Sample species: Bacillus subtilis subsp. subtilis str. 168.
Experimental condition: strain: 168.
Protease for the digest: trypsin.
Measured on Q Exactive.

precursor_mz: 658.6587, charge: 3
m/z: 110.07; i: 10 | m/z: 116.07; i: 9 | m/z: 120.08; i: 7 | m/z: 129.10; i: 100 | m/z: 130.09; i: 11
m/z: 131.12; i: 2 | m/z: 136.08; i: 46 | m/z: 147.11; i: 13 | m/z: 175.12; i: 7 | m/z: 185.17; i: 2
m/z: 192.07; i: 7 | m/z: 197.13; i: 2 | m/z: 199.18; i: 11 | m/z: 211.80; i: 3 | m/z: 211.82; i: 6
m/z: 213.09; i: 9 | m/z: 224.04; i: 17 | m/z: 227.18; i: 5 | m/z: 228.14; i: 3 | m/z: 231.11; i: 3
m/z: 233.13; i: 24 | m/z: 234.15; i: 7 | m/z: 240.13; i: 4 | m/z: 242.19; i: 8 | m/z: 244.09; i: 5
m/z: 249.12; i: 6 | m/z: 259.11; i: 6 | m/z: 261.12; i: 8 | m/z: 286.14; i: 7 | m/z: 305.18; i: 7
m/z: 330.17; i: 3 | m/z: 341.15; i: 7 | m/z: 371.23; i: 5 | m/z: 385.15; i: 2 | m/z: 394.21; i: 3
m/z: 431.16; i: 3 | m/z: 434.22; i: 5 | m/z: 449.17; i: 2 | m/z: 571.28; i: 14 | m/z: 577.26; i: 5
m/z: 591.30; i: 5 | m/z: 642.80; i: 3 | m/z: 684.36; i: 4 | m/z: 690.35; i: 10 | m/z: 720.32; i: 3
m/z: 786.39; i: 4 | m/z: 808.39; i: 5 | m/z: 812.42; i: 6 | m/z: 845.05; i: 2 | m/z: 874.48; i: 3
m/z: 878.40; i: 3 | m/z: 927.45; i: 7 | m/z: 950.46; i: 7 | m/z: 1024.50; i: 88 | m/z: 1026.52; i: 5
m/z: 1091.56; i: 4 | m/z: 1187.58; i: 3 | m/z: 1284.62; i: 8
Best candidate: IKEFGDPYPDQLHESAK
Confidence in the match: 99%
Not ruled out: -
Modifications: none
Formula: C89H132N22O29
Calculated mass: 1972.9531 Da
Error: +0.6 ppm
Protein: Coproporphyrin III ferrochelatase (cpfC, P32396)
Taxon: Bacillus subtilis
Residues whose order the peaks leave open: I1-K2, F4-D6, S15-A16
Annotated peaks: imm H = 110.07, imm F = 120.08, y1-H2O = 129.10, y1-NH3 = 130.09, imm Y = 136.08, y1 = 147.11, int(DP) = 213.09, int(PY-CO) = 233.13, b2 = 242.19, int(DQ) = 244.09, int(PY) = 261.12, y5^2 = 286.14, y3 = 305.18, int(PDQ) = 341.15, b3 = 371.23, b7^2 = 394.21, y4 = 434.22, int(EFGD) = 449.17, y5 = 571.28, y6 = 684.36, b6 = 690.35, y13-NH3^2 = 720.32, y7 = 812.42, y8 = 927.45, b8 = 950.46, y9 = 1024.50, y10 = 1187.58, y11 = 1284.62